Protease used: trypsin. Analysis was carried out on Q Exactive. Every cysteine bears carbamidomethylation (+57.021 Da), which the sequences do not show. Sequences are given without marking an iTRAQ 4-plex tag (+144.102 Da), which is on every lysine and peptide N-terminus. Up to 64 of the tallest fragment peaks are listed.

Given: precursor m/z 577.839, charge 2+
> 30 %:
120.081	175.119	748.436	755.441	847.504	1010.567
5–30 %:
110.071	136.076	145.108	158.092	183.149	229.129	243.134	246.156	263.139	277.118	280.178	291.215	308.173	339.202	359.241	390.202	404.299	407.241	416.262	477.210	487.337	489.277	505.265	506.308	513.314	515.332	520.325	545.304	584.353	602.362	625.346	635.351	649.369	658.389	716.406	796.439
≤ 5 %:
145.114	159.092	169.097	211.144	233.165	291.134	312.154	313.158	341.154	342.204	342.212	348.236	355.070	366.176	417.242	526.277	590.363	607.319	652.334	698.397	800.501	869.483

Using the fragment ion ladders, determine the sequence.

Precursor (2+) at m/z 577.839: neutral mass 1153.663 Da.

Reading from the C-terminal end, the y series starts at water plus a proton (19.018):
y1 175.119: +156.101 = R
y2 246.156: +71.037 = A
y3 359.241: +113.085 = L/I
y4 506.308: +147.067 = F
y5 635.351: +129.043 = E
y6 748.436: +113.085 = L/I
y7 847.504: +99.068 = V
Final y -> MH+: 307.17 = Y with the terminal +144.10

b ladder, read from the N-terminal end, beginning with a proton (1.007):
b1 308.173: +307.166 = Y with the terminal +144.10
b2 407.241: +99.068 = V
b3 520.325: +113.084 = L/I
b4 649.369: +129.044 = E
b5 796.439: +147.070 = F
Subtracting water and the last b ion from MH+: 340.22 = a stretch of undetermined residues

The peptide in the match is YVIEFIAR, at 1153.662 Da by calculation. The steps do not tell L from I, so the letters chosen there are not shown by the ladders.

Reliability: 0.99
Matched peaks:
847.504,y7
175.119,y1
748.436,y6
120.081,Imm-F
308.173,b1
506.308,y4
145.108,intact tag
649.369,b4
635.351,y5
407.241,b2
520.325,b3
390.202,int. IEF
246.156,y2
229.129,y2-NH3
136.076,Imm-Y
796.439,b5
359.241,y3
158.092,y1-NH3
280.178,a1
243.134,int. IE
277.118,int. EF
489.277,y4-NH3
342.212,y3-NH3
342.204,int. VIE